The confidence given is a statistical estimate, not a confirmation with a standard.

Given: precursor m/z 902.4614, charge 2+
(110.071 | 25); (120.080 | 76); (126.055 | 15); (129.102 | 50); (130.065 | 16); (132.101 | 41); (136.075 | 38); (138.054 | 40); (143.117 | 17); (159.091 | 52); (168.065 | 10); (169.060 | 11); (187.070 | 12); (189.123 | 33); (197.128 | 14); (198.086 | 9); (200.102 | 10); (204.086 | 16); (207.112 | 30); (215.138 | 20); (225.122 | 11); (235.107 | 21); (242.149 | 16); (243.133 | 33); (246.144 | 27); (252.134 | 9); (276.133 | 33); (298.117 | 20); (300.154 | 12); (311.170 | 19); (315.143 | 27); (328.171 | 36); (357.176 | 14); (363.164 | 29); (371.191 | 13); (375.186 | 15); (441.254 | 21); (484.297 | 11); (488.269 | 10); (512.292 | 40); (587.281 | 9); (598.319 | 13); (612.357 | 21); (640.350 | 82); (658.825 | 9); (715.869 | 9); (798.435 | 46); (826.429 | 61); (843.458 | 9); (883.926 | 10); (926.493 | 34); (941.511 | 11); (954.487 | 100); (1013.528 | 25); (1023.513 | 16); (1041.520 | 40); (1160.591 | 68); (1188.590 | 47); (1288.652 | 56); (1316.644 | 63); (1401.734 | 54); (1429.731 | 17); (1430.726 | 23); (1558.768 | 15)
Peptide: GNRIAQWQSFQLEGGL [99%]
Elemental formula: C80H122N24O24 | Error: +1.0 ppm | Share of listed intensity explained: 81% | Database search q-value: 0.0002 | Protein: Alpha-2-macroglobulin (A2M, P01023) | Protein positions: 172-187 | Species: Homo sapiens | Observed mass: 1802.908 Da | Order not shown by the fragments: G1-R3
Fragment ions: 120.080 = Imm-F | 132.101 = y1 | 159.091 = Imm-W | 169.060 = internal EG-H2O | 187.070 = internal EG | 189.123 = y2 | 200.102 = internal AQ | 207.112 = internal SF-CO | 215.138 = internal LE-CO | 225.122 = internal LE-H2O | 235.107 = internal SF | 242.149 = internal QL | 243.133 = internal LE | 246.144 = y3 | 276.133 = internal FQ | 300.154 = internal LEG | 315.143 = internal QW | 328.171 = b3 | 357.176 = y4-H2O | 363.164 = internal QSF | 371.191 = internal QLE | 375.186 = y4 | 441.254 = b4 | 484.297 = a5 | 488.269 = y5 | 512.292 = b5 | 598.319 = y6-H2O | 612.357 = a6 | 640.350 = b6 | 658.825 = b11++ | 798.435 = a7 | 826.429 = b7 | 926.493 = a8 | 954.487 = b8 | 1013.528 = a9 | 1023.513 = b9-H2O | 1041.520 = b9 | 1160.591 = a10 | 1188.590 = b10 | 1288.652 = a11 | 1316.644 = b11 | 1401.734 = a12 | 1429.731 = b12 | 1430.726 = b12 isotope | 1558.768 = b13

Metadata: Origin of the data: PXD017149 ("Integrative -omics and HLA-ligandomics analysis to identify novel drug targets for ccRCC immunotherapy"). Taxon: Homo sapiens. Sample details: material: tumor tissue; clinical group: clear cell renal cell carcinoma; extract: HLA class II peptides (Tü39 and L243 immunoprecipitation). Digestion protocol: none (no protease). Fragmentation: HCD; instrument: LTQ Orbitrap.